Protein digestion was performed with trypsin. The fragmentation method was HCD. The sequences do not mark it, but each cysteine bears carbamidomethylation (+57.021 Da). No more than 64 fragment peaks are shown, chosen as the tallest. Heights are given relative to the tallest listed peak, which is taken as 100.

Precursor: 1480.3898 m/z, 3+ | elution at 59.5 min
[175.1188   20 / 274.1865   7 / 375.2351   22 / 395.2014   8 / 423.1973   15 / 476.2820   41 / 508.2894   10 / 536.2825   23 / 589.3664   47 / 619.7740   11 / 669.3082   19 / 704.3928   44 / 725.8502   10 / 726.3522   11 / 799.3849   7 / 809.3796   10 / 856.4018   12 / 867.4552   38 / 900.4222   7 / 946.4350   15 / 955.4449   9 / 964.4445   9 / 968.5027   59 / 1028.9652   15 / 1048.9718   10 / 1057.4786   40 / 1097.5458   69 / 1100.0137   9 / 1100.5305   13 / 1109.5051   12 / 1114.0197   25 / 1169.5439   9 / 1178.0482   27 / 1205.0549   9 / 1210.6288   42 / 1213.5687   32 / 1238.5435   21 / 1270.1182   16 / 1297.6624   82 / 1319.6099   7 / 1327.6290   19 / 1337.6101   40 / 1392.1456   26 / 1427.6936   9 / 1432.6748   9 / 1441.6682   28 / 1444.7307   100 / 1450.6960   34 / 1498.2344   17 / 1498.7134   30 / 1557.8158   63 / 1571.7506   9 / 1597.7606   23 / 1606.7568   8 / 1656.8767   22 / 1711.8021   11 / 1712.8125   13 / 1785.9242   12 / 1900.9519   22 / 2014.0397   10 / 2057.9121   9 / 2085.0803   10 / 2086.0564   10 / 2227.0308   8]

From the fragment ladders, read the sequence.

The precursor ion at m/z 1480.3898 carries charge 3+, so its neutral mass is 4438.148 Da.

y series, C-terminal end first, starting from the mass of water plus a proton (19.018):
y1 175.1188: +156.1010 = R
y2 274.1865: +99.0677 = V
y3 375.2351: +101.0486 = T
y4 476.2820: +101.0469 = T
y5 589.3664: +113.0844 = L/I
y6 704.3928: +115.0264 = D
y7 867.4552: +163.0624 = Y
y8 968.5027: +101.0475 = T
y9 1097.5458: +129.0431 = E
y10 1210.6288: +113.0830 = L/I
y11 1297.6624: +87.0336 = S
y12 1444.7307: +147.0683 = F
y13 1557.8158: +113.0851 = L/I
y14 1656.8767: +99.0609 = V
y15 1785.9242: +129.0475 = E
y16 1900.9519: +115.0277 = D
y17 2014.0397: +113.0878 = L/I
y18 2085.0803: +71.0406 = A
End of the y ladder to MH+: 2354.07 = a stretch that the mass alone does not identify

Here is the b series, read from the N-terminus and starting from a proton (1.007):
b? 423.1973: +422.1900 = a stretch that the mass alone does not identify
b? 536.2825: +113.0852 = L/I
b? 809.3796: +273.0971 = a mass that would fit C(+57.02) + L/I, or S + W
b? 946.4350: +137.0554 = H
b? 1109.5051: +163.0701 = Y
b? 1238.5435: +129.0384 = E
b? 1337.6101: +99.0666 = V
b? 1450.6960: +113.0859 = L/I
b? 1597.7606: +147.0646 = F
b? 1711.8021: +114.0415 = N
b? 2227.0308: +515.2287 = a stretch that the mass alone does not identify

b 2227.0308 plus y 2085.0803 differs from the neutral mass plus two protons by 128.05 = Q

The steps fix [422.1900 Da]L[273.0971 Da]HYEVLFN[515.2287 Da]QALDEVLFSLETYDLTTVR, where a mass stands for residues that they leave open. Any L could be I.

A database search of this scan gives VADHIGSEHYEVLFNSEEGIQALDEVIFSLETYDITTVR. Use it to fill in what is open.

VADH accounts for the 422.1900 gap (calc. 422.191).
GSE accounts for the 273.0971 gap (calc. 273.096).
SEEGI accounts for the 515.2287 gap (calc. 515.223).
The peptide's calculated mass is 4438.149 Da.

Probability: 0.99
Peak annotations: 175.1188 (y1), 274.1865 (y2), 375.2351 (y3), 476.2820 (y4), 589.3664 (y5), 704.3928 (y6), 867.4552 (y7), 968.5027 (y8), 1097.5458 (y9), 1210.6288 (y10), 1297.6624 (y11), 1444.7307 (y12), 1557.8158 (y13), 1656.8767 (y14), 1785.9242 (y15), 1900.9519 (y16), 2014.0397 (y17), 2085.0803 (y18), 423.1973 (b4), 536.2825 (b5), 809.3796 (b8), 946.4350 (b9), 1109.5051 (b10), 1238.5435 (b11), 619.7740 (b11++), 1337.6101 (b12), 669.3082 (b12++), 1450.6960 (b13), 725.8502 (b13++), 1597.7606 (b14), 799.3849 (b14++), 1711.8021 (b15), 856.4018 (b15++), 964.4445 (b17++), 1028.9652 (b18++), 1057.4786 (b19++), 2227.0308 (b20), 1114.0197 (b20++), 1178.0482 (b21++), 1213.5687 (b22++), 1270.1182 (b23++), 1327.6290 (b24++), 1392.1456 (b25++), 1441.6682 (b26++), 1571.7506 (b28++), 1427.6936 (y12-NH3), 1319.6099 (b12-H2O), 1432.6748 (b13-H2O), 955.4449 (b17-H2O++), 1048.9718 (b19-NH3++), 1169.5439 (b21-NH3++), 1205.0549 (b22-NH3++), 1606.7568 (b29-NH3++), 395.2014 (a4), 508.2894 (a5), 726.3522 (b13++ iso1), 1712.8125 (b15 iso1)